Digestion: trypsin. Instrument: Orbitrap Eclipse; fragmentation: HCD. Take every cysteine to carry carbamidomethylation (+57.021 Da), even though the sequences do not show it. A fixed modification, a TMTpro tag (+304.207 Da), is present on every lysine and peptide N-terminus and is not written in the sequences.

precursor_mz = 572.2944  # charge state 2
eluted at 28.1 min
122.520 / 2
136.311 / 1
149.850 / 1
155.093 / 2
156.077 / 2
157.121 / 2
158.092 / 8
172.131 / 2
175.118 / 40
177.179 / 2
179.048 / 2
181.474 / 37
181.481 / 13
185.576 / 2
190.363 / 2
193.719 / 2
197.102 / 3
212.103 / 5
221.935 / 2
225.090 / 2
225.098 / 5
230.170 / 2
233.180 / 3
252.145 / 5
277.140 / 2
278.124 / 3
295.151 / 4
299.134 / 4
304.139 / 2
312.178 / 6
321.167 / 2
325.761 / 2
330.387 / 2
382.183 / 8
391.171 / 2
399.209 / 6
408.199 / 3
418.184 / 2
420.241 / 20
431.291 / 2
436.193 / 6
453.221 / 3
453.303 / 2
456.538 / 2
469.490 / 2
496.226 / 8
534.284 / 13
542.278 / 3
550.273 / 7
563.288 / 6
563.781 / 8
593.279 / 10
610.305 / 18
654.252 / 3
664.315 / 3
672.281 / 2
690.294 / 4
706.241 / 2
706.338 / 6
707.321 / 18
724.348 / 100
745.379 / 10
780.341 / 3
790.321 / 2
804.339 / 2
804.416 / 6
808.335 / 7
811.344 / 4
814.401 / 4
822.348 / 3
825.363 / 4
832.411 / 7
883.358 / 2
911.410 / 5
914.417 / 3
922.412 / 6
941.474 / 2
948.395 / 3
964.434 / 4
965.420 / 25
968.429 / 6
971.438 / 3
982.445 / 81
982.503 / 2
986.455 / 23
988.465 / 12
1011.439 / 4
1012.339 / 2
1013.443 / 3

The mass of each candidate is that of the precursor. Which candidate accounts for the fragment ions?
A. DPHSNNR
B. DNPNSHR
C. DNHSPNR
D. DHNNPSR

B, that is, DNPNSHR.

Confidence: 0.95
Ion assignments:
y1-NH3	158.092
y1	175.118
internal SH-CO	197.102
internal NP	212.103
internal SH	225.098
y2-NH3	295.151
internal PNS	299.134
y2	312.178
y3-NH3	382.183
y3	399.209
b1	420.241
internal PNSH	436.193
y4-NH3	496.226
b2	534.284
prec-H2O 2+	563.288
prec-NH3 2+	563.781
y5-NH3	593.279
y5	610.305
y6-H2O	706.338
y6-NH3	707.321
y6	724.348
b4	745.379
a5	804.416
b5-H2O	814.401
b5	832.411